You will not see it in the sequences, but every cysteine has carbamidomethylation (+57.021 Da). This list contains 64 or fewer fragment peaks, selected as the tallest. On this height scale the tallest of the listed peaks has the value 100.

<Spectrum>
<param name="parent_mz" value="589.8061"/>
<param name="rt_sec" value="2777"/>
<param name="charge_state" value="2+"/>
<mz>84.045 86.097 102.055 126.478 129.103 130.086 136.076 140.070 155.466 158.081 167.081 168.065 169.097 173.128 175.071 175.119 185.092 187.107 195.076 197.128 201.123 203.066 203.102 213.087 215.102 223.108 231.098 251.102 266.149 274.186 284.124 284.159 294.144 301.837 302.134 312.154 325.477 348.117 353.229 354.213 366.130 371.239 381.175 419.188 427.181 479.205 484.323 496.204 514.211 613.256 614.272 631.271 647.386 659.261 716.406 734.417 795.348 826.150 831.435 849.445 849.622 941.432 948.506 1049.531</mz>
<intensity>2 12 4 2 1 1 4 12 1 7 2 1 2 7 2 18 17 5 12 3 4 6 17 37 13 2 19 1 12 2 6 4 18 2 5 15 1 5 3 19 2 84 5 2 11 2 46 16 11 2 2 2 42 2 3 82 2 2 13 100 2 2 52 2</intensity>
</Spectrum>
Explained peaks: 175.119 is y1 +R, 274.186 is y2 +V, 371.239 is y3 +P, 484.323 is y4 +L, 647.386 is y5 +Y, 734.417 is y6 +S, 849.445 is y7 +D, 948.506 is y8 +V, 231.098 is b2 +ET, 353.229 is y3-H2O, 354.213 is y3-NH3, 716.406 is y6-H2O, 831.435 is y7-H2O, 213.087 is b2-H2O, 312.154 is b3-H2O, 427.181 is b4-H2O, 514.211 is b5-H2O, 102.055 is a1, 203.102 is a2, 173.128 is internal TV-CO, 175.071 is internal DS-CO, 187.107 is internal VD-CO, 197.128 is internal PV, 201.123 is internal TV, 203.066 is internal DS, 215.102 is internal VD, 223.108 is internal SY-CO, 251.102 is internal SY, 284.124 is internal VDS-H2O, 302.134 is internal VDS, 348.117 is internal DSY-H2O, 366.130 is internal DSY, 84.045 is imm(E-H2O), 86.097 is imm(L/I), 136.076 is imm(Y)
Possible peptides:
#1 ETVDSYLPVR (prob. 99%)
Calculated monoisotopic mass: 1177.5979 Da
Precursor error: -0.2 ppm
Explained intensity: 83%
Bonds covered: 8 of 9
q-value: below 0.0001
Neutral mass: 1177.598 Da
Residues the ladder does not order: E1-T2

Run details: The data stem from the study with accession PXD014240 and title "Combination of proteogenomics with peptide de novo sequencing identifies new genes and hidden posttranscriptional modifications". Derived from Sordaria macrospora. Sample conditions: strain: R19027 (wild type); genotype: wild type; genome: PRJNA391581; material: mycelium; time: 7 days; medium: BMM liquid medium; method: trypsin digestion, pH 8. The protease here was trypsin.